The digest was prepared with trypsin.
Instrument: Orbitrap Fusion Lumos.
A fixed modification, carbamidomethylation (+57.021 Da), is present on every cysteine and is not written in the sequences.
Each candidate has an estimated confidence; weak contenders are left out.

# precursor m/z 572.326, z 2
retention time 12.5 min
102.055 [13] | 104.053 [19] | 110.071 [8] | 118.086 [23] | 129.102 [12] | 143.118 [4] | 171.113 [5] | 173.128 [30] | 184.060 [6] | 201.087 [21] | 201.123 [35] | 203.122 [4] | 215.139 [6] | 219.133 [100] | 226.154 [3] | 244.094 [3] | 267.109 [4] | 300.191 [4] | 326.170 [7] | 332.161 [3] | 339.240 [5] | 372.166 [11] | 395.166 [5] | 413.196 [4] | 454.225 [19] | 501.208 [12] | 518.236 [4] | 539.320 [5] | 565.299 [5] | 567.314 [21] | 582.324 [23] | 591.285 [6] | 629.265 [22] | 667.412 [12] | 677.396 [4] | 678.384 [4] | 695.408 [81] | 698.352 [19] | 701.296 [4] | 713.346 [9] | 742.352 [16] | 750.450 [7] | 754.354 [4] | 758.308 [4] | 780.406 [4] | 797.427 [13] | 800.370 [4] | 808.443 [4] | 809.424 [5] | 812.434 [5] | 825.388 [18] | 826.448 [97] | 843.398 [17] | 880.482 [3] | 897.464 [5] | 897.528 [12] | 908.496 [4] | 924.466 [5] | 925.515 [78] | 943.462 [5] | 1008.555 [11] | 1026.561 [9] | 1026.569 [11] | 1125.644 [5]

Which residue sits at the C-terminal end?
V (valine).

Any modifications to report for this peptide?
None.

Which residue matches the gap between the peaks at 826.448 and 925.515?
The separation is 99.067, consistent with valine (V) at residue mass 99.068.

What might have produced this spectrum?
KPLDQIMVTV, secure, 99%

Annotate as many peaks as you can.
104.053 = Imm-M | 118.086 = y1 | 201.123 = y2-H2O | 219.133 = y2 | 226.154 = b2 | 244.094 = int. DQ | 300.191 = y3-H2O | 326.170 = int. PLD | 332.161 = int. MVT | 339.240 = b3 | 565.299 = b5-NH3 | 567.314 = int. PLDQI | 582.324 = b5 | 667.412 = a6 | 677.396 = b6-H2O | 678.384 = b6-NH3 | 695.408 = b6 | 698.352 = int. PLDQIM | 808.443 = b7-H2O | 809.424 = b7-NH3 | 826.448 = b7 | 897.528 = a8 | 908.496 = b8-NH3 | 925.515 = b8 | 1008.555 = b9-H2O | 1026.569 = b9

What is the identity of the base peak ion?
That peak, m/z 219.133, is y2: the last 2 residues (TV), charge 1+.

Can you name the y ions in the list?
y1 and y2.

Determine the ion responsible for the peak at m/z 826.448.
Peak m/z 826.448 -> b7: the first 7 residues (KPLDQIM), charge 1+.